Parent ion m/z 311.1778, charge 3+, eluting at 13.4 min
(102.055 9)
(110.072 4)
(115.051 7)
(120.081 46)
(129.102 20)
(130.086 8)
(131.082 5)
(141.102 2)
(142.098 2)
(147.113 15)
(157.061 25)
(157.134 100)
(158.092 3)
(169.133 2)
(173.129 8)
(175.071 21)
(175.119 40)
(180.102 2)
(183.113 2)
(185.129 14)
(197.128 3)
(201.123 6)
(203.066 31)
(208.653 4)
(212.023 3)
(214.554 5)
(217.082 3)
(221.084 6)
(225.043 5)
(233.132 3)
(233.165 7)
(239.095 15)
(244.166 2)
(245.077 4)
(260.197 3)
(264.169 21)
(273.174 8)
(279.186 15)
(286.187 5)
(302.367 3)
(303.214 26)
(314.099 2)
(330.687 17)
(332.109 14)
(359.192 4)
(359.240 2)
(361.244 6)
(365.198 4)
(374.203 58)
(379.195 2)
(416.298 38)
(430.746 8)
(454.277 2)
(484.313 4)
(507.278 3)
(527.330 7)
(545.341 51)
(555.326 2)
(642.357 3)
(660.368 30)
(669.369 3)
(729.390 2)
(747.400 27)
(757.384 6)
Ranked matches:
  ALSDEIKR [near certain]
Chemical formula: C39H70N12O14 | Precursor error: -2.0 ppm | Bond coverage: 7 of 7
Explained peaks: 157.134 (a2); 374.203 (y6(2+)); 545.341 (y4); 175.119 (y1); 416.298 (y3); 203.066 (int SD); 660.368 (y5); 747.400 (y6); 303.214 (y2); 175.071 (int SD-CO); 264.169 (y4-H2O(2+)); 330.687 (y5(2+)); 332.109 (int SDE); 185.129 (b2); 102.055 (Imm-E); 430.746 (y7(2+)); 273.174 (y4(2+)); 173.129 (int LS-CO); 527.330 (y4-H2O); 201.123 (int LS); 286.187 (y2-NH3); 245.077 (int DE); 208.653 (y3(2+)); 365.198 (y6-H2O(2+)); 217.082 (int DE-CO); 158.092 (y1-NH3); 642.357 (y5-H2O); 729.390 (y6-H2O); 244.166 (a3); 314.099 (int SDE-H2O); 183.113 (int LS-H2O)

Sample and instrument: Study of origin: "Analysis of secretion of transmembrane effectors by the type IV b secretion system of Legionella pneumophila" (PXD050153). Taxon: Legionella pneumophila. enzyme=trypsin. Data were collected with HCD fragmentation on Q Exactive.